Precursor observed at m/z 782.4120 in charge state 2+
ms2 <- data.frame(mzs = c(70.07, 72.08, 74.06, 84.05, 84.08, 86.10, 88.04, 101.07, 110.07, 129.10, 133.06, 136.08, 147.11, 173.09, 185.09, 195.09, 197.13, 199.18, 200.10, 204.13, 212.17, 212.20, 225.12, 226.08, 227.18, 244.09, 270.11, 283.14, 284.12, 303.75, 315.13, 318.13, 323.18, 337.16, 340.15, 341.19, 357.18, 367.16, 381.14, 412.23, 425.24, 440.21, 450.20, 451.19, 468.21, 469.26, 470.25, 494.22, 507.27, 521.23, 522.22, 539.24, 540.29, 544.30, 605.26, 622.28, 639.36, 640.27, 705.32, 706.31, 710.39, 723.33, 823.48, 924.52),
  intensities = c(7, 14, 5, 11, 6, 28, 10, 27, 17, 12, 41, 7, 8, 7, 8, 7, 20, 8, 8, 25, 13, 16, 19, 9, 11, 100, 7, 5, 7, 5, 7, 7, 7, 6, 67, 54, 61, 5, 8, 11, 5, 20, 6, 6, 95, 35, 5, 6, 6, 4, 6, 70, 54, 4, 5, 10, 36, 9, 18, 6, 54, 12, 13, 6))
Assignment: (-17.03)-QIDQATTIAVAGAHGK (almost certain)
Mods: cyclisation to pyroglutamate on the N-terminus | Formula: C67H110N20O23 | Theoretical neutral mass: 1562.8053 Da | Intensity explained: 77% | Bond coverage: 13 of 15 | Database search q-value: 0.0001 | Source protein: UDP-N-acetylmuramate--L-alanine ligase (murC, A0ABN9YP13) | Organism: Fructobacillus tropaeoli | Measured neutral mass: 1562.809 Da
Annotation:
ion	m/z
y1	147.11
y2	204.13
y3	341.19
y4	412.23
y6	540.29
y7	639.36
y8	710.39
y9	823.48
y10	924.52
b2	225.12
b3	340.15
b4	468.21
b5	539.24
y1-H2O	129.10
y3-H2O	323.18
b4-H2O	450.20
b4-NH3	451.19
b5-NH3	522.22
b7-H2O	723.33
a1	84.05
a2	197.13
a4	440.21
int AT	173.09
int HG	195.09
int QA	200.10
int DQ	244.09
int DQA	315.13
int AGAH	337.16
int IDQ	357.18
Imm-V	72.08
Imm-T	74.06
Imm-K-NH3	84.08
Imm-L/I	86.10
Imm-D	88.04
Imm-Q	101.07
Imm-H	110.07

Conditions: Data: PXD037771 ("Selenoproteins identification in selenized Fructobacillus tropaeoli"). Species sampled: Fructobacillus tropaeoli. Sample conditions: strain: CRL 2034; material: cell-free extract; medium: MRSf; time: 24 h growth; extract: size-exclusion chromatography selenium peak fraction, trypsin digest. The protease here was trypsin. Instrument: Q Exactive HF, HCD.